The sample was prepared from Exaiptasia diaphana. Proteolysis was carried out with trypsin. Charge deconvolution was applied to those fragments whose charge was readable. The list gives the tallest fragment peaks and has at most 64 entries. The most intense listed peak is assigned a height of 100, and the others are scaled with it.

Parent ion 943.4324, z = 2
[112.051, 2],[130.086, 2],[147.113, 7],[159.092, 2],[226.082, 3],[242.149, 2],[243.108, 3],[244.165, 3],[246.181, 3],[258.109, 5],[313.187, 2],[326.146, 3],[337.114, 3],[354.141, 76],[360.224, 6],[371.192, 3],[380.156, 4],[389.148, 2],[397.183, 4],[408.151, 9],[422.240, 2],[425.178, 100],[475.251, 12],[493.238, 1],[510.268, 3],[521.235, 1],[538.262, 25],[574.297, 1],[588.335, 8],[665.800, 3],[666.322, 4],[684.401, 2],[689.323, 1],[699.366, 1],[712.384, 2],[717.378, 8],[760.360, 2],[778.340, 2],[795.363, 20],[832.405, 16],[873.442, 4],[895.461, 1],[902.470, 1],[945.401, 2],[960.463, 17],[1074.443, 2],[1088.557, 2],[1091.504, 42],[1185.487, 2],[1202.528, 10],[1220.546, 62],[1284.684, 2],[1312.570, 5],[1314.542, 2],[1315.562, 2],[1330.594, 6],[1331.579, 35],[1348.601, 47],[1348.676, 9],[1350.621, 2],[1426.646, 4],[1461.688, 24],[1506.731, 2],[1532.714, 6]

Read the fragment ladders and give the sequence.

Precursor at m/z 943.4324 and 2+, hence neutral mass 1884.850 Da.

y series, reading in from the C-terminus, initial value water plus a proton (19.018):
y1 147.113: +128.095 = K
y2 246.181: +99.068 = V
y3 360.224: +114.043 = N
y4 475.251: +115.027 = D
y5 588.335: +113.084 = L/I
y6 717.378: +129.043 = E
y7 832.405: +115.027 = D
y8 960.463: +128.058 = Q
y9 1091.504: +131.041 = M
y10 1220.546: +129.042 = E
y11 1348.601: +128.055 = Q
y12 1461.688: +113.087 = L/I
y13 1532.714: +71.026 = A
Difference between MH+ and the last y ion: 353.14 = a gap (residues unknown)

b series (read from the N-terminus; start 1.007, a proton):
b 226.082: +225.075 = a gap (residues unknown)
b 354.141: +128.059 = Q
b 425.178: +71.037 = A
b 538.262: +113.084 = L/I
b 666.322: +128.060 = Q
b 795.363: +129.041 = E

These steps get as far as <gap 225.075>QALQEMQDELDNVK, leaving the gaps open. Read L as L or I.

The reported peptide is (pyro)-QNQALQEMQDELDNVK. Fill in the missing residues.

225.075 Da is (pyro)-QN, whose residues add up to 225.075.
Calculated mass 1884.852 Da; observed 1884.850 Da.

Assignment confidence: almost certain, 99%
Peak identities: y1 147.113, y2 246.181, y3 360.224, y4 475.251, y5 588.335, y6 717.378, y7 832.405, y8 960.463, y9 1091.504, y10 1220.546, y11 1348.601, y12 1461.688, y13 1532.714, b2 226.082, b3 354.141, b4 425.178, b5 538.262, b6 666.322, b7 795.363, y1-NH3 130.086, y6-H2O 699.366, y10-H2O 1202.528, y11-H2O 1330.594, y11-NH3 1331.579, y11-H2O 2+ 665.800, b3-NH3 337.114, b4-NH3 408.151, b5-NH3 521.235, b7-NH3 778.340, a3 326.146, a4 397.183, a5 510.268, int. LQ 242.149, int. NQ 243.108, int. QE 258.109, int. QAL 313.187, int. LQE 371.192, int. QEM 389.148